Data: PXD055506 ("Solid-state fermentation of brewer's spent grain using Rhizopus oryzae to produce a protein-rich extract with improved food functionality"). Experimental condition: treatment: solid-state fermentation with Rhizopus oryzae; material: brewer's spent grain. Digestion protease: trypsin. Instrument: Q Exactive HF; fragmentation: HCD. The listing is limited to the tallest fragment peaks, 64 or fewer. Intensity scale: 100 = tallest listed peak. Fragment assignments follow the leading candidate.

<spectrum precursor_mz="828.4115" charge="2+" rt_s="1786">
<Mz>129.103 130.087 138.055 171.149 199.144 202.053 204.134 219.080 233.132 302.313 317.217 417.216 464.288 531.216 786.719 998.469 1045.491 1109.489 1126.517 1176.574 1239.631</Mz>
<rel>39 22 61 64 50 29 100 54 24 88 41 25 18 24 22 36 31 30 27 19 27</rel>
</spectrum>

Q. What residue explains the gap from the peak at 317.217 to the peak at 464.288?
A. The match is phenylalanine (F): gap 147.071, residue mass 147.068.

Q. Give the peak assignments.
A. 204.134 [y2 +GK], 317.217 [y3 +I], 464.288 [y4 +F], 998.469 [y9], 1126.517 [y10 +Q], 199.144 [b2 +VV], 417.216 [b4 +AM[Oxidation]], 129.103 [y1-18], 130.087 [y1-17], 1109.489 [y10-17], 171.149 [a2], 219.080 [int(AM[Oxidation])]

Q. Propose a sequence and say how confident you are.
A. VVAM[Oxidation]LQNDM[Oxidation]TGFIGK
How sure: 99%

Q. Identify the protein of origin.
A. Peptide hydrolase (G6F64_005021, A0A9P7BT63, Rhizopus oryzae), residues 260 to 274; number of other genes with the same peptide: 1.